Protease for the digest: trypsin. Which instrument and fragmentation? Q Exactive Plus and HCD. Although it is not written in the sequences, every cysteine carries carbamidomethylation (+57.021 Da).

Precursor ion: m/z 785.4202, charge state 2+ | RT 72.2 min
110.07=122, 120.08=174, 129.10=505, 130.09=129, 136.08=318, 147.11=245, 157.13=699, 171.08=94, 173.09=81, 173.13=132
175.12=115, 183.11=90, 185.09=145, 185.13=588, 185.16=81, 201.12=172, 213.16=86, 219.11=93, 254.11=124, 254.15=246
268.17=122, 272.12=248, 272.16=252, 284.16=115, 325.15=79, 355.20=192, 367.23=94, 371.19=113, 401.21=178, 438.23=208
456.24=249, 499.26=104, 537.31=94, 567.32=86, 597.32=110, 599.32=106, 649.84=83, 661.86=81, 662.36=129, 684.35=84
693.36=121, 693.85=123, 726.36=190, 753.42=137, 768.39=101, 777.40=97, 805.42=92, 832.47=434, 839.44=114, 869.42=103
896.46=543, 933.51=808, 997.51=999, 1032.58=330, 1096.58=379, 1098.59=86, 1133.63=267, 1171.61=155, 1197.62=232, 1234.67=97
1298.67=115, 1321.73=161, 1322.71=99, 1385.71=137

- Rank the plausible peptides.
  ALSTTVTGIEM(ox)FRK (very high, 99%)

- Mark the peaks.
  147.11: y1
597.32: y4
726.36: y5
839.44: y6
896.46: y7
997.51: y8
499.26: y8²⁺
1096.58: y9
1197.62: y10
599.32: y10²⁺
1298.67: y11
649.84: y11²⁺
1385.71: y12
693.36: y12²⁺
185.13: b2
272.16: b3
129.10: y1-H2O
130.09: y1-NH3
662.36: y5-CH4SO
832.47: y7-CH4SO
933.51: y8-CH4SO
1032.58: y9-CH4SO
1133.63: y10-CH4SO
567.32: y10-CH4SO²⁺
1234.67: y11-CH4SO
684.35: y12-H2O²⁺
254.15: b3-H2O
355.20: b4-H2O
456.24: b5-H2O
157.13: a2
753.42: precursor-CH4SO²⁺
173.13: internal LS-CO
183.11: internal LS-H2O
201.12: internal LS
120.08: imm. F
693.85: y12²⁺ M+1

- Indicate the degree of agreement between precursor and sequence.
  The calculated value is m/z 785.4189, and the resulting error is +1.7 ppm.

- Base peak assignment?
  The peak at m/z 997.51 is the ion y8, which here means the last 8 residues (TGIEMFRK), charge 1+.

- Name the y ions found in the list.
  y1, y4, y5, y6, y7, y8, y9, y10, y11 and y12.

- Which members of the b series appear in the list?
  b2 and b3.